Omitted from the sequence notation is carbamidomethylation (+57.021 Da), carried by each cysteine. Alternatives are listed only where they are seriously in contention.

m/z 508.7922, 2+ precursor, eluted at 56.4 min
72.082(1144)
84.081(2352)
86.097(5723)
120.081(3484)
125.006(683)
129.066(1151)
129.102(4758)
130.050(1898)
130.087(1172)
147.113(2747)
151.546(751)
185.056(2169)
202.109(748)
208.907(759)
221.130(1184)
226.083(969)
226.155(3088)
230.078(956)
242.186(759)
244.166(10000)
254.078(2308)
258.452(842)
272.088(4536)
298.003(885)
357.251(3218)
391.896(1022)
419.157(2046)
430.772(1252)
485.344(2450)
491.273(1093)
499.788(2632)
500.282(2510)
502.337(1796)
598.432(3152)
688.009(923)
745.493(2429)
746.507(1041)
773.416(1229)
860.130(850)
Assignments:
mz,ion
147.113,y1
244.166,y2
357.251,y3
485.344,y4
598.432,y5
745.493,y6
272.088,b2
419.157,b3
773.416,b6
129.102,y1-H2O
130.087,y1-NH3
226.155,y2-H2O
254.078,b2-H2O
130.050,a1
499.788,precursor-H2O++
500.282,precursor-NH3++
242.186,IK internal
502.337,FIKL internal
84.081,K-NH3 immonium
86.097,L/I immonium
120.081,F immonium
Peptide call: [Acetyl]-DNFIKLPK
Confidence: 85%
Other candidates: anything else (15%)
Mods: acetylation on the N-terminus
Precursor error: -0.4 ppm
Explained intensity: 78%
Protein match: Exodeoxyribonuclease 1 (EXO1, P39875)
Location: 198-205
Protein's organism: Saccharomyces cerevisiae
Measured neutral mass: 1015.570 Da
Order taken from the database: D1-N2

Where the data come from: organism=Saccharomyces cerevisiae. Experimental condition: strain: VBD2070; material: meiotic cells; genotype: ndt80 deletion, Exo1-TAP, inducible CDC5; treatment: CDC5 induction; time: 8 h 15 min in meiosis (1 h 15 min after CDC5 induction); medium: sporulation medium; extract: Exo1-TAP pull-down, excised gel band. For digestion, trypsin was used. MS/MS on Q Exactive HF-X, fragmentation by HCD.